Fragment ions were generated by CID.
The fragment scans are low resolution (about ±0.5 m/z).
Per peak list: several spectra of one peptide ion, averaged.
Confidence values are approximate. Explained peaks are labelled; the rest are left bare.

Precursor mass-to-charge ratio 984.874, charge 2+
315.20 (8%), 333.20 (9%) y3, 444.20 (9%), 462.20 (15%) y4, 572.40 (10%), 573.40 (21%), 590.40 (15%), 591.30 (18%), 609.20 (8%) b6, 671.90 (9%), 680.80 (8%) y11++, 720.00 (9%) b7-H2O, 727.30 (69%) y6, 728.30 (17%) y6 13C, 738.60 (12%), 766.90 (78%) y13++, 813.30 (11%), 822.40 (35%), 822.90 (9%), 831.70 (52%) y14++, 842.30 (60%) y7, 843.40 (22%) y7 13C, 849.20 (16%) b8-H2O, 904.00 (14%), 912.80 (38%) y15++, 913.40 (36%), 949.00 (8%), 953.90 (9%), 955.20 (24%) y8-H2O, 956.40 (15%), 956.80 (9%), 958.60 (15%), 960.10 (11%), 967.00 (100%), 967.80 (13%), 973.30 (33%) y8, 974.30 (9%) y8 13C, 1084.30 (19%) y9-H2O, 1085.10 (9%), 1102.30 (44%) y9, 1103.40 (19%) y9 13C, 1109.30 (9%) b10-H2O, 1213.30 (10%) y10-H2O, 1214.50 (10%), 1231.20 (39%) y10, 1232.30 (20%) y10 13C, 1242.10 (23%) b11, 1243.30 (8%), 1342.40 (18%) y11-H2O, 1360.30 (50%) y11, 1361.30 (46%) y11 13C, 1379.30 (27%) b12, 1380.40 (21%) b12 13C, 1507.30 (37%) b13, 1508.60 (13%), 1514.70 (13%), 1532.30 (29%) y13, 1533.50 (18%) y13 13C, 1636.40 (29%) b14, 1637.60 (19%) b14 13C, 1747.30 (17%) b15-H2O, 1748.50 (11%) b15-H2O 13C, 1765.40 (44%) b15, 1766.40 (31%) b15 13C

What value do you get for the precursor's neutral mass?
Applying (m/z − 1.00728) × 2 yields 1967.733 Da.

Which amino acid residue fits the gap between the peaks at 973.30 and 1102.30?
The distance between the peaks is 129.00, which fits the residue mass of glutamate (E), 129.04.

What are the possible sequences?
GSYEGDEEEMDHQEEGK (confidence 99%)